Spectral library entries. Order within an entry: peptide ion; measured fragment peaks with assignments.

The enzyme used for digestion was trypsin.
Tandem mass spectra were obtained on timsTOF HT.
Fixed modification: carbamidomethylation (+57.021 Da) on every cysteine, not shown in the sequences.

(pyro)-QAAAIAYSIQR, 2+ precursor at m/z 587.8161
244.172 <4>
298.159 <5>
303.173 <4> (y2)
325.152 <17> (b4)
333.684 <5> (y5(2+))
410.234 <5>
416.262 <8> (y3)
438.234 <12> (b5)
438.242 <4>
453.238 <4>
486.267 <4> (y4-NH3)
494.220 <4>
503.295 <19> (y4)
509.270 <11> (b6)
666.356 <42> (y5)
667.369 <9>
683.912 <4>
737.395 <100> (y6)
738.383 <9>
751.402 <12>
753.908 <6>
808.436 <4>
817.462 <5>
833.458 <4> (y7-NH3)
850.480 <18> (y7)
864.500 <4>
962.497 <9>
ID confidence: very strong